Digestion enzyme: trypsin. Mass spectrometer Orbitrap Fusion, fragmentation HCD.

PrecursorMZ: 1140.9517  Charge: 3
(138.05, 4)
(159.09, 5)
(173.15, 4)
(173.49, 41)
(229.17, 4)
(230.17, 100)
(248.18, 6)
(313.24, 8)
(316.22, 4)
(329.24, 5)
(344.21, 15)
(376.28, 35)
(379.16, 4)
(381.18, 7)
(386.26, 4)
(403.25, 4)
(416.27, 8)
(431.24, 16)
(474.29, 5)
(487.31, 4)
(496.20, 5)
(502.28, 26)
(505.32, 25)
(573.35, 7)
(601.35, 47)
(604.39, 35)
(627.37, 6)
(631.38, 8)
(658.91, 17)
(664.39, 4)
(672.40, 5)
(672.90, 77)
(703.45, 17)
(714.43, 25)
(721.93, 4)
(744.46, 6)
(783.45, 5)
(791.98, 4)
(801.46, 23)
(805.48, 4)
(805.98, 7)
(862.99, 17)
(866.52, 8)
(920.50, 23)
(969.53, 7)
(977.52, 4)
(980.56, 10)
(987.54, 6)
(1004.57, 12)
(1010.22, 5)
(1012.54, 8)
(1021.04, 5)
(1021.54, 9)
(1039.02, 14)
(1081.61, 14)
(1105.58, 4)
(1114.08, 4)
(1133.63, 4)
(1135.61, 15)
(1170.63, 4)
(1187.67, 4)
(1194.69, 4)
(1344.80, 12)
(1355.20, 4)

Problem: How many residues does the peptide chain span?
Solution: 25 residues in total.

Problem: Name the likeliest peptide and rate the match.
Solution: (tmt)-NSAVISWK(tmt)PPADDGGSWITNYVVEK(tmt) 99%

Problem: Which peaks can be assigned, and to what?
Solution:
230.17: whole tag
672.90: b(8)²⁺
601.35: b(4)
604.39: y(3)
376.28: y(1)
502.28: b(3)
505.32: y(2)
714.43: b(5)
920.50: b(13)²⁺
801.46: b(6)
862.99: b(12)²⁺
703.45: y(4)
431.24: b(2)
344.21: b(1)
1039.02: y(17)²⁺
1081.61: y(7)
1344.80: b(8)
980.56: y(6)
1021.54: b(16)²⁺ iso1
866.52: y(5)
631.38: internal-SWK(tmt)
573.35: a(4)
969.53: b(7)-H2O
381.18: internal-PPAD
744.46: internal-ISWK(tmt)
987.54: b(7)
783.45: b(6)-H2O
496.20: internal-PPADD
1021.04: b(16)²⁺
474.29: a(3)
159.09: imm(W)
316.22: a(1)
977.52: b(15)²⁺
403.25: a(2)
664.39: b(8)-NH3²⁺
487.31: y(2)-H2O
379.16: internal-TNY
1114.08: b(17)²⁺
1194.69: y(8)
1170.63: b(18)²⁺
805.48: b(11)²⁺

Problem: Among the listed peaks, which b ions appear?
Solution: b1, b2, b3, b4, b5, b6, b7, b8, b11, b12, b13, b15, b16, b17 and b18.